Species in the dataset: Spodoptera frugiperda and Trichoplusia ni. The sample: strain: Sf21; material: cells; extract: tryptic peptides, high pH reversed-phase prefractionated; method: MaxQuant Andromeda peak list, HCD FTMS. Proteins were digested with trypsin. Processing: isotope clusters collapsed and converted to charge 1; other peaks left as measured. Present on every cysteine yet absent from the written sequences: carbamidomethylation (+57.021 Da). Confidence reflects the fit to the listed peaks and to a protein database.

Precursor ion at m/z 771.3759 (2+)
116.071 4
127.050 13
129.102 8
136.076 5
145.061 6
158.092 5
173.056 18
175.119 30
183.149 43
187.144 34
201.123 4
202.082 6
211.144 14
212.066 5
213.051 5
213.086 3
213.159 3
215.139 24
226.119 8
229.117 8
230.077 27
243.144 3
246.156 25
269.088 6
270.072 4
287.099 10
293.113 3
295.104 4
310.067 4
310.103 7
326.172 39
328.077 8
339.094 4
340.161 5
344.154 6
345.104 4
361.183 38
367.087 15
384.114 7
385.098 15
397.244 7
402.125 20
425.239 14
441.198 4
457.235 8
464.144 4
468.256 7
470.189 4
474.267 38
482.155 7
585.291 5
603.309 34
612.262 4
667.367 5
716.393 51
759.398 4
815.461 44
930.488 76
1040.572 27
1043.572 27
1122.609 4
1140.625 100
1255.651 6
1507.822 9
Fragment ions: 175.119 = y1+, 361.183 = y3+, 474.267 = y4+, 603.309 = y5+, 716.393 = y6+, 815.461 = y7+, 930.488 = y8+, 1043.572 = y9+, 1140.625 = y10+, 1255.651 = y11+, 173.056 = b2+, 287.099 = b3+, 402.125 = b4+, 612.262 = b6+, 158.092 = y1-NH3+, 344.154 = y3-NH3+, 457.235 = y4-NH3+, 1122.609 = y10-H2O+, 269.088 = b3-H2O+, 270.072 = b3-NH3+, 384.114 = b4-H2O+, 385.098 = b4-NH3+, 482.155 = b5-NH3+, 145.061 = a2+, 183.149 = int(PI-CO), 201.123 = int(ID-CO), 202.082 = int(DN-CO), 211.144 = int(PI), 213.086 = int(DP), 213.159 = int(VI), 229.117 = int(ID), 230.077 = int(DN), 326.172 = int(DPI), 345.104 = int(DND), 425.239 = int(PIDV), 441.198 = int(DPID), 667.367 = int(PIDVIE)
Peptide: GDNDPIDVIEIGER
Reliability: 0.99
Runners-up: -
Chemical formula: C64H104N18O26; Monoisotopic mass: 1540.7369 Da; Error: +0.2 ppm; Matched intensity: 75%; Bonds covered: 11 of 13; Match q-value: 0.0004; Precursor neutral mass: 1540.737 Da